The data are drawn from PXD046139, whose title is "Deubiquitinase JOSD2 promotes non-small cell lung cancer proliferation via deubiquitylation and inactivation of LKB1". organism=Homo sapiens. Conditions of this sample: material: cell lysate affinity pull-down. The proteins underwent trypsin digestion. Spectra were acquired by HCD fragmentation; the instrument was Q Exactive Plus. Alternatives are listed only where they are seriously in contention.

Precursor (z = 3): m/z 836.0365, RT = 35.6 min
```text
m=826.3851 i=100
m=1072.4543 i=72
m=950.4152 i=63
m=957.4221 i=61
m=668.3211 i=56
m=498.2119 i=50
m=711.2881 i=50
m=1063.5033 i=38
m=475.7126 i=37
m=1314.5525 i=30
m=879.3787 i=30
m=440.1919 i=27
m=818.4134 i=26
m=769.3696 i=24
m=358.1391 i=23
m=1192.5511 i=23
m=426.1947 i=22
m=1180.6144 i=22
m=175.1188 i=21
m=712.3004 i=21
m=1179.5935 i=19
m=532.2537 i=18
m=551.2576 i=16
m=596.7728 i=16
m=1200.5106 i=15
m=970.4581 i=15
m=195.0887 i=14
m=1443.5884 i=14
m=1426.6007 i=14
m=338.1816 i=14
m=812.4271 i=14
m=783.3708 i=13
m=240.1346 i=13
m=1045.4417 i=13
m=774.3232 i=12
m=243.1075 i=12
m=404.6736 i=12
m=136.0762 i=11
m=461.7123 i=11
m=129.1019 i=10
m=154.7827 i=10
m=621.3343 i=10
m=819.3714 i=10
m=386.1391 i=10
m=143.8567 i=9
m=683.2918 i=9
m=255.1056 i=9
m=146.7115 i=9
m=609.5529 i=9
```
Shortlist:
#1 GHGIADC[+57.0215]PAALENQDMGTGIC[+57.0215]YR (confident, 99%)
Molecular formula: C102H160N32O36S3 | Precursor error: +1.7 ppm | Matched intensity: 73% | Bond coverage: 17 of 22 | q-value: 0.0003 | Protein: Zinc finger CCHC domain-containing protein 9 (ZCCHC9, Q8N567) | Measured neutral mass: 2505.088 Da | Termini: one end was not made by the enzyme
Fragment annotation: imm. Y at 136.0762, y1 at 175.1188, b2 at 195.0887, int PAA at 240.1346, int NQ at 243.1075, y2 at 338.1816, b8²⁺ at 404.6736, b9²⁺ at 440.1919, b10²⁺ at 475.7126, y3 at 498.2119, b11²⁺ at 532.2537, b6 at 551.2576, b12²⁺ at 596.7728, y5 at 668.3211, a7 at 683.2918, b7 at 711.2881, y6 at 769.3696, y7 at 826.3851, b9 at 879.3787, b10 at 950.4152, y8 at 957.4221, b11 at 1063.5033, y9 at 1072.4543, b12 at 1192.5511, y10 at 1200.5106, y11 at 1314.5525, y12 at 1443.5884